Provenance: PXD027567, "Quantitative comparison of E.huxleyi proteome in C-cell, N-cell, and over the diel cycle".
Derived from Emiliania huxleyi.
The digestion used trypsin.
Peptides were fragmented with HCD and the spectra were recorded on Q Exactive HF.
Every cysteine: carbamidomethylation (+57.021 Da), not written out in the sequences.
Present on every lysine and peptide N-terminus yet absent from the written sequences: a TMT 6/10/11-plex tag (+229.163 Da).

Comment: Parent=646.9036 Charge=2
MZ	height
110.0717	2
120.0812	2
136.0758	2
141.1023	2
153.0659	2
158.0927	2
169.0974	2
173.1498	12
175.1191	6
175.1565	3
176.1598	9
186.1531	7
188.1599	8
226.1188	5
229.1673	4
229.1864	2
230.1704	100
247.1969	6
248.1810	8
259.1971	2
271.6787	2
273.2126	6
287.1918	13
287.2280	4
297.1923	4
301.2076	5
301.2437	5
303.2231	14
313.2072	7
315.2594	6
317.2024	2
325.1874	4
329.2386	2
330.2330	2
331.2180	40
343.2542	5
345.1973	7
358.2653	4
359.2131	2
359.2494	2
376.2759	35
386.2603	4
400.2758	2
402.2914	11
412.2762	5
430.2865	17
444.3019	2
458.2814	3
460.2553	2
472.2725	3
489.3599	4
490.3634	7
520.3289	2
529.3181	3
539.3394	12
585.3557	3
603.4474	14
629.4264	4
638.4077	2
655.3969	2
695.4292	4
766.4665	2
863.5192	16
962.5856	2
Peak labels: 230.1704 (intact tag), 331.2180 (b1), 376.2759 (y1), 430.2865 (b2), 863.5192 (y6), 303.2231 (a1), 539.3394 (y2), 402.2914 (a2), 412.2762 (b2-H2O), 226.1188 (int PAG), 695.4292 (y4), 358.2653 (y1-H2O), 325.1874 (int VPAG), 655.3969 (b5), 136.0758 (imm(Y)), 766.4665 (y5), 638.4077 (y3), 359.2494 (y1-NH3), 962.5856 (y7)
Proposed sequence: TVPAGVYK (confidence 99%)
Modifications: only the fixed ones
Theoretical neutral mass: 1291.7906 Da
Error: +1.6 ppm
Share of listed intensity explained: 58%
Bond coverage: 7 of 7
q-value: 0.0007
Neutral mass: 1291.793 Da
Residues the ladder does not order: none